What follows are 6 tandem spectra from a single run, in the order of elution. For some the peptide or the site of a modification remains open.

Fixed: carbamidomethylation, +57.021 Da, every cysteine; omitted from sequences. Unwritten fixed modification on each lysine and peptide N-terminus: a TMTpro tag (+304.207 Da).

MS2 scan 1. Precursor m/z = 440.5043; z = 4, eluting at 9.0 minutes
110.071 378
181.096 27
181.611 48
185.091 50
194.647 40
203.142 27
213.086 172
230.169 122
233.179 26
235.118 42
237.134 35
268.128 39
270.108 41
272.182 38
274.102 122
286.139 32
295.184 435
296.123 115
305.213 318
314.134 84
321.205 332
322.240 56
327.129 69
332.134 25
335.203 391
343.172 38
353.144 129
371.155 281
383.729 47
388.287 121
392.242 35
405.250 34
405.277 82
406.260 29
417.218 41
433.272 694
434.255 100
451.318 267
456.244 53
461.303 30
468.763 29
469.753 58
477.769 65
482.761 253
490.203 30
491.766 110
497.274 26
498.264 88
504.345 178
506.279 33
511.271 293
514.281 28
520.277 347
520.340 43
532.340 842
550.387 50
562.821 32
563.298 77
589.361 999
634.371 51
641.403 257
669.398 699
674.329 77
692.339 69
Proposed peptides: {"QVHPDTGISS[-18.0106]K": "likely", "QVHPDTGIS[-18.0106]SK": "long shot", "QVHPDT[-18.0106]GISSK": "long shot"}
These differ only in where the modification sits.
Peak labels (best match):
451.318,y1
520.340,y2
497.274,y7++
433.272,b1
532.340,b2
669.398,b3
335.203,b3++
383.729,b4++
491.766,b6++
520.277,b7++
589.361,y3-H2O
295.184,y3-H2O++
482.761,b6-H2O++
511.271,b7-H2O++
405.277,a1
504.345,a2
641.403,a3
185.091,PD-CO internal
213.086,PD internal
235.118,HP internal
237.134,VH internal
274.102,DTG internal
296.123,PDT-H2O internal
314.134,PDT internal
371.155,PDTG internal
110.071,imm. H
305.213,tag ion

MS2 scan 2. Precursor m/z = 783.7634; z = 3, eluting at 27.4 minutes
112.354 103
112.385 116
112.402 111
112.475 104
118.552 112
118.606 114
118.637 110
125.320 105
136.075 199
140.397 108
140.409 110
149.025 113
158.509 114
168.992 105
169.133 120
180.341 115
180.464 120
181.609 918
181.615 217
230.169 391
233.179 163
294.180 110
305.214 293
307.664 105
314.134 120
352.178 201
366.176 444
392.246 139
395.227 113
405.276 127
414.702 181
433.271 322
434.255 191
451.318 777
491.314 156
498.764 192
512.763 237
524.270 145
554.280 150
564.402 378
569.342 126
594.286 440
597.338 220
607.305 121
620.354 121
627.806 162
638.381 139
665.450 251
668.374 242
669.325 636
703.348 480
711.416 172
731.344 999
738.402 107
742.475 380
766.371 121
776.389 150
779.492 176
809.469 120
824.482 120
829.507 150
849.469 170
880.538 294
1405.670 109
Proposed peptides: {"ECHPPVTETLTNTLK at M+1": "near certain"}
Peak labels:
451.318,y1
564.402,y2
665.450,y3
779.492,y4
880.538,y5
809.469,y12++
434.255,b1
594.286,b2
731.344,b3
366.176,b3++
414.702,b4++
512.763,b6++
627.806,b8++
554.280,b7-H2O++
669.325,b9-H2O++
776.389,b11-H2O++
703.348,a3
294.180,PPV internal
395.227,PPVT internal
524.270,PPVTE internal
305.214,tag ion

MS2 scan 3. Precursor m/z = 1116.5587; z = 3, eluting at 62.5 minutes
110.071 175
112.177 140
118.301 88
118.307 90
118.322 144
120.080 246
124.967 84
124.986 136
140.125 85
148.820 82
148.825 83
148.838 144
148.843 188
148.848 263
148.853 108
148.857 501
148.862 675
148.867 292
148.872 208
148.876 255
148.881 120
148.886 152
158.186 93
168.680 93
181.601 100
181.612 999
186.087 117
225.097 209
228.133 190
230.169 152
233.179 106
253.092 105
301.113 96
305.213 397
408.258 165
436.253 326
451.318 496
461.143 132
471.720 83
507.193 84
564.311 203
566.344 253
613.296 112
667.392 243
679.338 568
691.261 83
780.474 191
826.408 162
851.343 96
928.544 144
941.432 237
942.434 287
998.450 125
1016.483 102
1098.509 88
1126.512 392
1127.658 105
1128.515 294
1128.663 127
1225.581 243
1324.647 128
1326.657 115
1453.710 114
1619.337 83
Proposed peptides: {"MQDFDGQVVQVACGQDHSLFLTDK at M+1": "near certain"}
Peak labels:
451.318,y1
566.344,y2
667.392,y3
780.474,y4
1127.658,y7
436.253,b1
564.311,b2
679.338,b3
826.408,b4
941.432,b5
998.450,b6
1126.512,b7
1225.581,b8
1324.647,b9
408.258,a1
1098.509,a7
301.113,DGQ internal
461.143,CGQD internal
110.071,imm. H
120.080,imm. F
305.213,tag ion
942.434,b5 isotope
1128.663,y7 isotope

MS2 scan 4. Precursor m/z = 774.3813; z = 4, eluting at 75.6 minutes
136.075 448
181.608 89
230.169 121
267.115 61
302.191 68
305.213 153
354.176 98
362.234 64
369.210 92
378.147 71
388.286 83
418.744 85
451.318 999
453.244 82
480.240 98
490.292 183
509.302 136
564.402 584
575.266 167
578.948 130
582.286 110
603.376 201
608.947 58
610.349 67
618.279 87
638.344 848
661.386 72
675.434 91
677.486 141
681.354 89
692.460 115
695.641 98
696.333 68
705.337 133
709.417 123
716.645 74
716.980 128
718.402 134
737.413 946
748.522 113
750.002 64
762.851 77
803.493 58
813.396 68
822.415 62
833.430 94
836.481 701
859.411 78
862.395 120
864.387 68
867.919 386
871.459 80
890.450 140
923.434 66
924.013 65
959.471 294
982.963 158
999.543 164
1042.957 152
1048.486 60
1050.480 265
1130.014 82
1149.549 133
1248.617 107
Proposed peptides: {"GFEVVYMTEPIDEYCVQQLK, carrying a calcium ion in place of two protons (+37.947 Da) at an undetermined site": "very likely"}
Peak labels:
451.318,y1
564.402,y2
692.460,y3
762.851,y9++
867.919,y11++
982.963,y13++
1048.486,y14++
1130.014,y15++
362.234,b1
509.302,b2
638.344,b3
737.413,b4
836.481,b5
999.543,b6
675.434,y3-NH3
803.493,y4-NH3
859.411,y11-NH3++
923.434,y12-H2O++
610.349,a3
709.417,a4
136.075,imm. Y
305.213,tag ion

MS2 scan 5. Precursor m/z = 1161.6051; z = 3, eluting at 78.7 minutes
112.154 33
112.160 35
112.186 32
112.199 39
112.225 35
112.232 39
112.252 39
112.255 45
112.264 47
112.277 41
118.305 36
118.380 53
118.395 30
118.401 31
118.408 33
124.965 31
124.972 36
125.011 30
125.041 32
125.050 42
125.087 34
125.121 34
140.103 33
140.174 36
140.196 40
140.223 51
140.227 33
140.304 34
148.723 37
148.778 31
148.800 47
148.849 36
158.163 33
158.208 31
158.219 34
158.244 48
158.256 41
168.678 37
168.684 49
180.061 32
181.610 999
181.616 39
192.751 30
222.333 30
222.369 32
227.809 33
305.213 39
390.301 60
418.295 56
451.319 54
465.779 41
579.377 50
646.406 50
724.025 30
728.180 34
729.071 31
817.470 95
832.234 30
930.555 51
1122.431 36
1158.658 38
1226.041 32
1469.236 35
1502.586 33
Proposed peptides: {"LLDGNLLDGQAEVFGSDDDHIQFVQK at M+1": "very likely"}
Peak labels:
451.319,y1
579.377,y2
418.295,b1
646.406,b3
817.470,b5
930.555,b6
1158.658,b8
390.301,a1
305.213,tag ion

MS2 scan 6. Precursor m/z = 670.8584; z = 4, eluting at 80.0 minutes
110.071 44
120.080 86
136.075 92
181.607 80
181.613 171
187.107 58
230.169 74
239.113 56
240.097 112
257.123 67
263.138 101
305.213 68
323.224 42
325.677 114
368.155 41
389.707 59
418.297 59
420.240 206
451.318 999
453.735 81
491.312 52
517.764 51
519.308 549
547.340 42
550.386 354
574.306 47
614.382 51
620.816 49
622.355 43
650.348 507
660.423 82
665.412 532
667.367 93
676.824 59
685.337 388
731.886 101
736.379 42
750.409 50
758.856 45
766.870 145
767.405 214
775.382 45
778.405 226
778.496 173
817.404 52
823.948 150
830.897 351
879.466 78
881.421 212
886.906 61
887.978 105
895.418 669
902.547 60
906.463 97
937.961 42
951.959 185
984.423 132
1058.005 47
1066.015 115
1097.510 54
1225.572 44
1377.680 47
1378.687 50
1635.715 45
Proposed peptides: {"DVMQQQLAEYQELLDVK plus a sodium ion in place of a proton (+21.982 Da), site not determined": "very likely"}
Peak labels:
451.318,y1
550.386,y2
665.412,y3
778.496,y4
731.886,y9++
767.405,y10++
823.948,y11++
887.978,y12++
420.240,b1
519.308,b2
650.348,b3
778.405,b4
906.463,b5
879.466,y12-NH3++
491.312,a2
622.355,a3
750.409,a4
257.123,QQ internal
136.075,imm. Y
305.213,tag ion

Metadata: The sample derives from Homo sapiens. The study asks why Merkel cell carcinoma cells are sensitive to PRMT5 inhibition. Cells were treated with a PRMT5 inhibitor for 4, 8 or 12 days and profiled by multiplexed TMT proteomics, alongside CRISPR screening and transcriptome analysis of detained intron splicing. Conditions of this sample: material: Merkel cell carcinoma cells. Digestion of the proteins employed trypsin. For these measurements the instrument was Orbitrap Eclipse and fragmentation was done by HCD.